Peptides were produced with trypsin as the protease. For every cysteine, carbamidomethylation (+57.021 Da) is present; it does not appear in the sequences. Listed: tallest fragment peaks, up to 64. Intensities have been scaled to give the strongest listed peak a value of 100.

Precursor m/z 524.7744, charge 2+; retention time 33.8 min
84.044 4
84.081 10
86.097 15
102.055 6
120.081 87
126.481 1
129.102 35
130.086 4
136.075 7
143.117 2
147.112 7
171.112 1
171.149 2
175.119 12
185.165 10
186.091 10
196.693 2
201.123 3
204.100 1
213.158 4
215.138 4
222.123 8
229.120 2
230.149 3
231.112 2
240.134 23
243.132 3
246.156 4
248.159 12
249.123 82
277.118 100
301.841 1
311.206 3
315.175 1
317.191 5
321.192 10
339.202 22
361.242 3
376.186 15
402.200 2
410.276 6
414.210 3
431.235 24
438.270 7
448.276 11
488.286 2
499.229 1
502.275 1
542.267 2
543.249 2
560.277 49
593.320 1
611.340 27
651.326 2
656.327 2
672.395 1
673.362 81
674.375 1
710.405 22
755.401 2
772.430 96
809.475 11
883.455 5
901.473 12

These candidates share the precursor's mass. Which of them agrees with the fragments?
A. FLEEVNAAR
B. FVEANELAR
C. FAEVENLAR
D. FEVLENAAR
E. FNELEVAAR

It's D: FEVLENAAR.

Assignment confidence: high
Fragment assignments: E-H2O immonium at 84.044; L/I immonium at 86.097; E immonium at 102.055; F immonium at 120.081; y1 at 175.119; internal VL-CO at 185.165; internal EV-CO at 201.123; internal VL at 213.158; internal LE-CO at 215.138; internal EV at 229.120; internal LE at 243.132; y2 at 246.156; a2 at 249.123; b2 at 277.118; y3 at 317.191; b3 at 376.186; y4-NH3 at 414.210; y4 at 431.235; y5-H2O at 542.267; y5-NH3 at 543.249; y5 at 560.277; y6 at 673.362; y7-NH3 at 755.401; y7 at 772.430; y8-H2O at 883.455; y8 at 901.473